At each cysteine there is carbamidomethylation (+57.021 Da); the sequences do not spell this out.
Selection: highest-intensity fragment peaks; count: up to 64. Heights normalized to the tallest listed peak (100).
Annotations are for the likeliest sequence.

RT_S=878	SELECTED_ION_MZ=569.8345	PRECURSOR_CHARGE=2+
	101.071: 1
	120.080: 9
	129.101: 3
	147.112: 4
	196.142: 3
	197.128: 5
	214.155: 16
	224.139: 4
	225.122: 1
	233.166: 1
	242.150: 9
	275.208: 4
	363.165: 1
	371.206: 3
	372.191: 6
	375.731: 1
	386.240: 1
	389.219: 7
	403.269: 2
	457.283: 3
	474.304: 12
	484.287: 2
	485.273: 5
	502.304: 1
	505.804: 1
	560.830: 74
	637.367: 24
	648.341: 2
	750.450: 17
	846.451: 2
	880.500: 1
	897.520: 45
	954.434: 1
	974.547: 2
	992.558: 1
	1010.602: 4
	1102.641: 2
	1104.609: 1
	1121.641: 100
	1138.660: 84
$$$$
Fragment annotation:
  147.112 y(1) +K
  275.208 y(2) +K
  403.269 y(3) +Q
  474.304 y(4) +A
  637.367 y(5) +Y
  750.450 y(6) +L
  375.731 y(6)^2
  897.520 y(7) +F
  1010.602 y(8) +L
  505.804 y(8)^2
  242.150 b(2) +QL
  389.219 b(3) +F
  502.304 b(4) +L
  992.558 b(8)
  129.101 y(1)-H2O
  386.240 y(3)-NH3
  457.283 y(4)-NH3
  880.500 y(7)-NH3
  224.139 b(2)-H2O
  225.122 b(2)-NH3
  371.206 b(3)-H2O
  372.191 b(3)-NH3
  484.287 b(4)-H2O
  485.273 b(4)-NH3
  648.341 b(5)-NH3
  846.451 b(7)-H2O
  974.547 b(8)-H2O
  101.071 a(1)
  214.155 a(2)
  560.830 precursor-H2O^2
  1138.660 precursor
  363.165 internal YAQ
  120.080 Imm-F
Candidate sequences: {"QLFLYAQKK": "secure, 99%"}
Modified residues: none; Molecular formula: C55H87N13O13; Explained intensity: 76%; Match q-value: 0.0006; Measured neutral mass: 1137.654 Da; Order not fixed by the main ion series: none

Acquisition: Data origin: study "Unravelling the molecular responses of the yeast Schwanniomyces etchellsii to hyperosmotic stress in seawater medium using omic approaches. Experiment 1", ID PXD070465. Sample conditions: organism: Schwanniomyces etchellsii; strain: CECT 11406; material: yeast cells. Proteins were cut into peptides with trypsin. The instrument was TripleTOF 6600+.